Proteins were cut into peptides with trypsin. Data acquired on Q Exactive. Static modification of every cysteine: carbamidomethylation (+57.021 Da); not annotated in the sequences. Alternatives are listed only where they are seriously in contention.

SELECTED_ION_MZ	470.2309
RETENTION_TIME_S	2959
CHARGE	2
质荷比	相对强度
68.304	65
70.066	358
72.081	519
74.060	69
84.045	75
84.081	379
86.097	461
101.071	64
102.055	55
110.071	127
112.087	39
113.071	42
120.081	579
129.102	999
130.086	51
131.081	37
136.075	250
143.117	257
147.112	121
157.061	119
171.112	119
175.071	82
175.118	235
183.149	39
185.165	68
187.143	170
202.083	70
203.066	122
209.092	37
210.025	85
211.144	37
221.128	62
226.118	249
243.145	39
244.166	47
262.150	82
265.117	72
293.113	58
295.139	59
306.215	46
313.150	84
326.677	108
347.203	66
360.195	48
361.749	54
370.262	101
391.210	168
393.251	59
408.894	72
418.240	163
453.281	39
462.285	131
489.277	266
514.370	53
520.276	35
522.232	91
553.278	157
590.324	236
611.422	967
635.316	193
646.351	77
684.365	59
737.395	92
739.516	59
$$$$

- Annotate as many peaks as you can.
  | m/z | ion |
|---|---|
| 175.118 | y1 |
| 347.203 | y3 |
| 418.240 | y4 |
| 489.277 | y5 |
| 590.324 | y6 |
| 737.395 | y7 |
| 203.066 | b2 |
| 360.195 | y7-H2O++ |
| 175.071 | a2 |
| 74.060 | immonium T |
| 112.087 | immonium R-NH3 |
| 120.081 | immonium F |

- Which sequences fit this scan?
  SDFTAAATR [0.99]